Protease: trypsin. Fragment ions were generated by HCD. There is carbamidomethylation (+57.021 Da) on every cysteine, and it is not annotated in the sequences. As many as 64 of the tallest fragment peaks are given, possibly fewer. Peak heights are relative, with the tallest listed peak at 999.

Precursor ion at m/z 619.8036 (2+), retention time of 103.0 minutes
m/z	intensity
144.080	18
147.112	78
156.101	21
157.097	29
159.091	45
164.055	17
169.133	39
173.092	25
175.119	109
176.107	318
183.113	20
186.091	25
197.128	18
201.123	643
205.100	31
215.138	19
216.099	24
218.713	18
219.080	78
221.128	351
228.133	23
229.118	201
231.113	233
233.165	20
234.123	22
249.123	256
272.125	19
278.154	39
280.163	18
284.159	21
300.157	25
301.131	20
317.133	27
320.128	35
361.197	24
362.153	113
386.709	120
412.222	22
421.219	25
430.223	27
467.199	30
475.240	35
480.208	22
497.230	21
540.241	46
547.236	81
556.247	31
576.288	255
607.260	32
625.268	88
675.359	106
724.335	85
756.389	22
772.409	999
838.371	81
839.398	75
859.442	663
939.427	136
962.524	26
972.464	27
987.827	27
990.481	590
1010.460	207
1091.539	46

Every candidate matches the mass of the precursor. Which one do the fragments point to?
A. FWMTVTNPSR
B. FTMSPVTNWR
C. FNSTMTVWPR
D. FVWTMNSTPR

Option B. Matches among the b and y ions: 2 for A, 13 for B, 2 for C and 2 for D.

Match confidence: 99%
Peak annotations: 159.091 W immonium; 169.133 PV-28 internal; 175.119 y1; 183.113 VT-18 internal; 197.128 PV internal; 201.123 VT internal; 216.099 TN internal; 219.080 MS internal; 221.128 a2; 231.113 b2-18; 249.123 b2; 284.159 SPV internal; 301.131 NW internal; 320.128 TMS internal; 361.197 y2; 362.153 b3-18; 386.709 y6(2+); 421.219 y7-18(2+); 430.223 y7(2+); 467.199 b4; 475.240 y3; 576.288 y4; 675.359 y5; 772.409 y6; 859.442 y7; 972.464 y8-18; 990.481 y8; 1091.539 y9